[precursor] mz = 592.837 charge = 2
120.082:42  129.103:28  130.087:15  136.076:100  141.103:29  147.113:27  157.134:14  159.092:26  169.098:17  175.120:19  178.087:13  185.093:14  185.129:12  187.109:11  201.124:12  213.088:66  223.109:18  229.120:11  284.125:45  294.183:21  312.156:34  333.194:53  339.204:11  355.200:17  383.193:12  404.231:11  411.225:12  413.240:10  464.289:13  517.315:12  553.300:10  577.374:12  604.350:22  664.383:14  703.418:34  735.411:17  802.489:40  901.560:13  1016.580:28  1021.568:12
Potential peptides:
1) APDVVVSAIWK: 99%
Mods: none
Elemental formula: C56H89N13O15
Calculated monoisotopic mass: 1183.6601 Da
Intensity explained: 64%
Cleavages seen: 8 of 10
Measured neutral mass: 1183.659 Da
Termini: one end was not made by the enzyme
Residues whose order the peaks leave open: A1-P2, A8-I9
Ion assignments:
120.082:42(unknown)  129.103:28(y1-H2O)  130.087:15(y1-NH3)  136.076:100(unknown)  141.103:29(a2)  147.113:27(y1)  157.134:14(int(AI-CO))  159.092:26(W immonium)  169.098:17(b2)  175.120:19(unknown)  178.087:13(unknown)  185.093:14(int(PD-CO))  185.129:12(int(AI))  187.109:11(int(VS))  201.124:12(unknown)  213.088:66(int(PD))  223.109:18(unknown)  229.120:11(unknown)  284.125:45(b3)  294.183:21(unknown)  312.156:34(int(PDV))  333.194:53(y2)  339.204:11(unknown)  355.200:17(a4)  383.193:12(b4)  404.231:11(unknown)  411.225:12(int(PDVV))  413.240:10(int(DVVV))  464.289:13(unknown)  517.315:12(y4)  553.300:10(unknown)  577.374:12(unknown)  604.350:22(y5)  664.383:14(unknown)  703.418:34(y6)  735.411:17(unknown)  802.489:40(y7)  901.560:13(y8)  1016.580:28(y9)  1021.568:12(unknown)

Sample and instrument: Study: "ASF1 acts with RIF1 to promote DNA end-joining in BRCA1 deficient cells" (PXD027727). Sample: Homo sapiens. Sample conditions: strain: HEK293T; material: cells; genotype: SFB tag knock-in at endogenous RIF1 N-terminus; treatment: bait: SFB-RIF1; extract: chromatin fraction, tandem affinity purification. Protein digestion was performed with trypsin. Instrument: Q Exactive HF, HCD.